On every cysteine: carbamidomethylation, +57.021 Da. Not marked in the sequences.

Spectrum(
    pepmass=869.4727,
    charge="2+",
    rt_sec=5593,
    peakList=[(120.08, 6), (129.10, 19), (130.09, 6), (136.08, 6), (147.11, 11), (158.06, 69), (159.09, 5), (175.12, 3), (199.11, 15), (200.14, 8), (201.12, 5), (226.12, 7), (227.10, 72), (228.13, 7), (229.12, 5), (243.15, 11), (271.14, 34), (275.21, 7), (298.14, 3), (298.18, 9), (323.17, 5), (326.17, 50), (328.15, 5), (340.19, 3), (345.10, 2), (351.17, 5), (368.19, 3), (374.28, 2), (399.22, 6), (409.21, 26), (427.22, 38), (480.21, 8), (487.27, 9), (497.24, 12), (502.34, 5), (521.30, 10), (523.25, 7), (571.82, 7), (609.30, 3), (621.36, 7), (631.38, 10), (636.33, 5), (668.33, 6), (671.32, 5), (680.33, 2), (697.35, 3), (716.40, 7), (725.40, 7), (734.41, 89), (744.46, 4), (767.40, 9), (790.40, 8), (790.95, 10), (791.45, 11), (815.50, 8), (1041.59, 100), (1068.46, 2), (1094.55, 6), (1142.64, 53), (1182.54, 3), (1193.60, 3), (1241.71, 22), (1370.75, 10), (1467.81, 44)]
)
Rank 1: (+43.01)-NLPEVTPEALEQVKK
Certainty: medium, 75%
Could also be: something else [very low, 25%]
Neutral mass: 1736.931 Da
Ion assignments: 1041.59 -> y9; 734.41 -> y13++; 227.10 -> int. PE; 158.06 -> b1; 1142.64 -> y10; 326.17 -> int. PEV; 1467.81 -> y13; 427.22 -> int. PEVT; 271.14 -> b2; 1241.71 -> y11; 129.10 -> y1-H2O; 199.11 -> int. TP; 497.24 -> b4; 791.45 -> y14++ 13C; 147.11 -> y1; 243.15 -> a2; 790.95 -> y14++; 521.30 -> y9++; 631.38 -> y5; 1370.75 -> y12; 298.18 -> int. VTP; 815.50 -> y7; 480.21 -> b4-NH3; 200.14 -> int. QV-CO; 725.40 -> y13-H2O++; 621.36 -> y11++; 571.82 -> y10++; 228.13 -> int. QV; 275.21 -> y2; 668.33 -> int. PEALEQ; 130.09 -> y1-NH3; 201.12 -> int. VT; 502.34 -> y4; 328.15 -> int. TPE; 351.17 -> b3-NH3; 229.12 -> int. EV; 744.46 -> y6; 697.35 -> b6; 368.19 -> b3; 340.19 -> int. LPE; 374.28 -> y3; 680.33 -> b6-NH3

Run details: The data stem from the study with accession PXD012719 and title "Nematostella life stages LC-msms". Sample organism: Nematostella vectensis. Digestion was done with trypsin. Which instrument and fragmentation? Q Exactive and HCD.